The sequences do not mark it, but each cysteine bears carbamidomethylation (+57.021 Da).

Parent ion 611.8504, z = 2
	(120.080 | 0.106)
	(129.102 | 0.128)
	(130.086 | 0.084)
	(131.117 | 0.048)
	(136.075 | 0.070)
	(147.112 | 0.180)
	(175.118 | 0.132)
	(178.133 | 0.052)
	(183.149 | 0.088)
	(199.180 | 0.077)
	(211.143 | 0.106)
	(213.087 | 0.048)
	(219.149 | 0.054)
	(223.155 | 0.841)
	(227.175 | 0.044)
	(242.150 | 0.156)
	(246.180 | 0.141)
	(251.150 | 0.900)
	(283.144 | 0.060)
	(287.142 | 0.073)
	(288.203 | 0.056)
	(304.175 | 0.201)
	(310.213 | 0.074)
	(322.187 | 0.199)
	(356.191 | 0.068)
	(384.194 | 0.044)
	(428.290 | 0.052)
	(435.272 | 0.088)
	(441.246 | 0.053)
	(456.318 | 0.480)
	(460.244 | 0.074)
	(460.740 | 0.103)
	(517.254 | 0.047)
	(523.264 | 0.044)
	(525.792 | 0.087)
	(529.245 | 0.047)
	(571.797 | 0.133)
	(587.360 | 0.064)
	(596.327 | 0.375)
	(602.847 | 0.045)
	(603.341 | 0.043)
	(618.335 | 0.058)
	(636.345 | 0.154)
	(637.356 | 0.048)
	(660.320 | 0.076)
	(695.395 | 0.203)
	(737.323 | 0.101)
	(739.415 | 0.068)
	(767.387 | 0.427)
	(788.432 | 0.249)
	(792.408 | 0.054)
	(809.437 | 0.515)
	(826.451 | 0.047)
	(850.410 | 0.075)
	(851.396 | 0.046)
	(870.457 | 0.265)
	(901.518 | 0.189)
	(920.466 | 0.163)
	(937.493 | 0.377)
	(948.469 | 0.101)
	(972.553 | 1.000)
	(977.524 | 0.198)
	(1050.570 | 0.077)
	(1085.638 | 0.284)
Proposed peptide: HLAISNMPLVK, firm, 99%
Monoisotopic mass: 1221.6904 Da; Precursor mass error: -3.4 ppm; Share of listed intensity explained: 59%; Backbone bonds with an ion: 8 of 10
What each peak is: 129.102 y1-H2O, 130.086 y1-NH3, 147.112 y1, 183.149 internal-PL-CO, 211.143 internal-PL, 223.155 a2, 246.180 y2, 251.150 b2, 304.175 b3-H2O, 310.213 internal-PLV, 322.187 b3, 384.194 b7++, 435.272 b4, 456.318 y4, 587.360 y5, 602.847 precursor-H2O++, 603.341 precursor-NH3++, 618.335 b6-H2O, 636.345 b6, 767.387 b7, 788.432 y7, 901.518 y8, 972.553 y9, 977.524 b9, 1085.638 y10

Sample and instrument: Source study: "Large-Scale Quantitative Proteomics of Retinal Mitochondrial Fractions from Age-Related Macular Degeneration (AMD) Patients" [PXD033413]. The specimen is from Homo sapiens. Experimental condition: material: retinal pigment epithelium, organelle-enriched fraction; clinical group: no AMD (Minnesota Grading System stage 1). Proteins were proteolysed with trypsin. The measurements were made on Orbitrap Fusion Lumos.